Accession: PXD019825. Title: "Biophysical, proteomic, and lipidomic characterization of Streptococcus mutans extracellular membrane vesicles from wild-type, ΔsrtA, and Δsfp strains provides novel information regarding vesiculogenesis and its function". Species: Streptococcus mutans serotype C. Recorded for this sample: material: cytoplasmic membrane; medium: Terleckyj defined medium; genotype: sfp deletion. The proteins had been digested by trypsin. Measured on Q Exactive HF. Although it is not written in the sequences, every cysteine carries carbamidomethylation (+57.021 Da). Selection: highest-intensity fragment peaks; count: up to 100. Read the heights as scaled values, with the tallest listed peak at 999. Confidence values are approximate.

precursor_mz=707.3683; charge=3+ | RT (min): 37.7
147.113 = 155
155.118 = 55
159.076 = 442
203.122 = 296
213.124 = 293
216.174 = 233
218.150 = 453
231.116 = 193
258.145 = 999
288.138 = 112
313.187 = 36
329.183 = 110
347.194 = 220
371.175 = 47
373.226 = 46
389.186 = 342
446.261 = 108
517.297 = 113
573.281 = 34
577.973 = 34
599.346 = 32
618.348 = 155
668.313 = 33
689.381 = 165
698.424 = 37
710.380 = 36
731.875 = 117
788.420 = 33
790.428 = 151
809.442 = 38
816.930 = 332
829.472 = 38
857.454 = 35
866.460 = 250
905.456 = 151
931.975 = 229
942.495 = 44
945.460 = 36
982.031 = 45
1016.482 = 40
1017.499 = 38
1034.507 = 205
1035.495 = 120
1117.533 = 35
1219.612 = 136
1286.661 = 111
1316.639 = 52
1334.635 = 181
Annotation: 147.113 y1, 218.150 y2, 347.194 y3, 446.261 y4, 517.297 y5, 618.348 y6, 689.381 y7, 790.428 y8, 905.456 y9, 1034.507 y10, 1219.612 y12, 1334.635 y13, 731.875 y14^2, 788.420 y15^2, 816.930 y16^2, 866.460 y17^2, 931.975 y18^2, 159.076 b2, 258.145 b3, 389.186 b4, 329.183 y3-H2O, 1016.482 y10-H2O, 573.281 y11-NH3^2, 1316.639 y13-H2O, 857.454 y17-H2O^2, 371.175 b4-H2O, 203.122 int. VM-CO, 231.116 int. VM, 288.138 int. MVG
Proposed peptide: SAVMVGLKDGKEDTATAVEAK
Conf.: firm, 99%
Elemental formula: C89H154N24O33S; Monoisotopic mass: 2119.0831 Da; Mass error: -0.0 ppm; Matched intensity: 81%; Cleavages seen: 18 of 20; Species: Streptococcus mutans; Observed mass: 2119.083 Da